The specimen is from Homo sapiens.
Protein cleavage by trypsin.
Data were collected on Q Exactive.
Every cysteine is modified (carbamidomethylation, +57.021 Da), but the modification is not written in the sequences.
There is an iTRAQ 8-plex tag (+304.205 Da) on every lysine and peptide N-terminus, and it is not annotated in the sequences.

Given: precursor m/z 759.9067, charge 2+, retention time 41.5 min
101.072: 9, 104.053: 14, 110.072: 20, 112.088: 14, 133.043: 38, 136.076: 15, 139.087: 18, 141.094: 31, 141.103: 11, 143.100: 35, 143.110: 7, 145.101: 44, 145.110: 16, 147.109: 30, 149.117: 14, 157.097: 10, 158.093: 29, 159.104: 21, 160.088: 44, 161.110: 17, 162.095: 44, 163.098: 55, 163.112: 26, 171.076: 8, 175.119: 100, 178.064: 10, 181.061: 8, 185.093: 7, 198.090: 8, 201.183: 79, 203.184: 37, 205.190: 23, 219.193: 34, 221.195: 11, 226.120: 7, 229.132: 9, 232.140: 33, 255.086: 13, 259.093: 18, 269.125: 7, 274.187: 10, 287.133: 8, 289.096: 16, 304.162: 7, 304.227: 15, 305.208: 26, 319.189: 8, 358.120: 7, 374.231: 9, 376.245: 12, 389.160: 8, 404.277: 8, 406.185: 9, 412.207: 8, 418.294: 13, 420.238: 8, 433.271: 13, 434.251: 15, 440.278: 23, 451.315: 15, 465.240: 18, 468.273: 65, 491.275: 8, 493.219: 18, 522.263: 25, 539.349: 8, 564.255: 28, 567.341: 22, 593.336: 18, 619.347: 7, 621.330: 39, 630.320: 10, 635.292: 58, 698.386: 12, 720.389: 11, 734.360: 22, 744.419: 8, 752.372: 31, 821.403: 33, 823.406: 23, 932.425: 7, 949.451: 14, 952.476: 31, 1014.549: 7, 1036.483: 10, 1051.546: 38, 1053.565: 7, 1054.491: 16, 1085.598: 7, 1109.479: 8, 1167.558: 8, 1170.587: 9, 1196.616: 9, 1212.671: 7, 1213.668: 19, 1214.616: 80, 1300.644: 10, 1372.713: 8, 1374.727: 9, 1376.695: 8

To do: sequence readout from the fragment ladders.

Charge 2+ and m/z 759.9067 put the neutral mass of the precursor at 1517.799 Da.

y ladder, read from the C-terminal end, beginning with water plus a proton (19.018):
y1 175.119: +156.101 = R
y2 304.162: +129.043 = E
y ion 619.347: +315.185 = an unread stretch
y ion 720.389: +101.042 = T
y ion 952.476: +232.087 = perhaps M + T (order unknown)
y ion 1051.546: +99.070 = V
From: last y ion; to: whole peptide (MH+); difference: 467.26 = Y with the terminal +304.21

Start at 1.007 (a proton) and follow the b series from the N-terminus:
b1 468.273: +467.266 = Y with the terminal +304.21
b2 567.341: +99.068 = V
b3 698.386: +131.045 = M

The complement of y 720.389 lies 101.04 from b 698.386: T

These steps get as far as YVMTT[gap 315.185]ER, leaving the gaps open.

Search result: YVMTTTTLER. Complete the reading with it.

315.185 Da is TTL, whose residues add up to 315.179.
Total: 1517.807 Da calculated, 1517.799 Da from the precursor.

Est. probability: 0.99
Fragment matches: 175.119 (y1), 468.273 (b1), 1051.546 (y9), 952.476 (y8), 158.093 (y1-NH3), 440.278 (a1), 567.341 (b2), 136.076 (imm(Y)), 104.053 (imm(M)), 112.088 (imm(R-NH3)), 698.386 (b3), 720.389 (y6), 539.349 (a2), 287.133 (y2-NH3), 304.162 (y2), 619.347 (y5)